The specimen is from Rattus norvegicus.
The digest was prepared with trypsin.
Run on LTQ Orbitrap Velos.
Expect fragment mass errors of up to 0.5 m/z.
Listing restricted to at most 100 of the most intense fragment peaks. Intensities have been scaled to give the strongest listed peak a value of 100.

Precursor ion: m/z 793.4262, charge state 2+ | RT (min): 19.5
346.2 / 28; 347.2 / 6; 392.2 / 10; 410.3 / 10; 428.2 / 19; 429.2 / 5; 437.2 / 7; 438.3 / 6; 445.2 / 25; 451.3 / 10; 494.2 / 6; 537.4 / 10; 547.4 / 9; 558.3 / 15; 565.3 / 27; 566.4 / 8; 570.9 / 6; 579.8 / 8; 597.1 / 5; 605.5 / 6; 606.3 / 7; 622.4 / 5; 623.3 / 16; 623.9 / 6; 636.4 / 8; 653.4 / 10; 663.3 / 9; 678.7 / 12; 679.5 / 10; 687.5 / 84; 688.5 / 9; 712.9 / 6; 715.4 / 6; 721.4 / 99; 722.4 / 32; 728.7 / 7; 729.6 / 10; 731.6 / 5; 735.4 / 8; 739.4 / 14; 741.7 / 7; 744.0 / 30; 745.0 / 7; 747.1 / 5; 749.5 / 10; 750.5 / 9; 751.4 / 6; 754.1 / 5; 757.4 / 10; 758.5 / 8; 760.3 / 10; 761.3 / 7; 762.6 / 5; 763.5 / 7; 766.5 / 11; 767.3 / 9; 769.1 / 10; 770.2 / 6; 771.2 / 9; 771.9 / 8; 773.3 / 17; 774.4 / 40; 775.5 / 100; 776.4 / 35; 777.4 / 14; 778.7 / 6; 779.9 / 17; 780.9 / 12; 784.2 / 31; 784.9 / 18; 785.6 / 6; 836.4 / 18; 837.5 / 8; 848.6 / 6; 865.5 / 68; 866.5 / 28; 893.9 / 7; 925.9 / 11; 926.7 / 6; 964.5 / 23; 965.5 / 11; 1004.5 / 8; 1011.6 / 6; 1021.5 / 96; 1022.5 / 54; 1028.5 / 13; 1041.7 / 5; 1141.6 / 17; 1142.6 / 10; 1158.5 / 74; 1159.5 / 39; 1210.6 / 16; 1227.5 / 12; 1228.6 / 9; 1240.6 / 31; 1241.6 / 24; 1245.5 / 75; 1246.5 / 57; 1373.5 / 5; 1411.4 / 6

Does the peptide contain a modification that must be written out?
Negative.

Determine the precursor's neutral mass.
(m/z − 1.00728) × 2 = 1584.838 Da.

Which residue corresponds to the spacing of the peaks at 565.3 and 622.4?
The step is 57.1; glycine (G) has residue mass 57.0 and matches it.

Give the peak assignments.
346.2: y3
445.2: y4
558.3: y5
721.4: y6
836.4: y7
964.5: y8
1021.5: y9
1158.5: y10
579.8: y10(2+)
1245.5: y11
623.3: y11(2+)
687.5: y12(2+)
744.0: y13(2+)
428.2: b4
565.3: b5
622.4: b6
865.5: b8
1028.5: b9
1141.6: b10
1240.6: b11
1227.5: y11-18
410.3: b4-18
547.4: b5-18
1011.6: b9-17
537.4: a5
784.2: parent-18(2+)
429.2: b4 iso1
566.4: b5 iso1
722.4: y6 iso1
866.5: b8 iso1
965.5: y8 iso1
1022.5: y9 iso1
1142.6: b10 iso1
1159.5: y10 iso1
1241.6: b11 iso1
1246.5: y11 iso1

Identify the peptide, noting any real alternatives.
VLKSHGQDYLVGNR - firm

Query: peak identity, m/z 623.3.
The peak at m/z 623.3 is assigned to y11(2+), which represents the last 11 residues (SHGQDYLVGNR), charge 2+.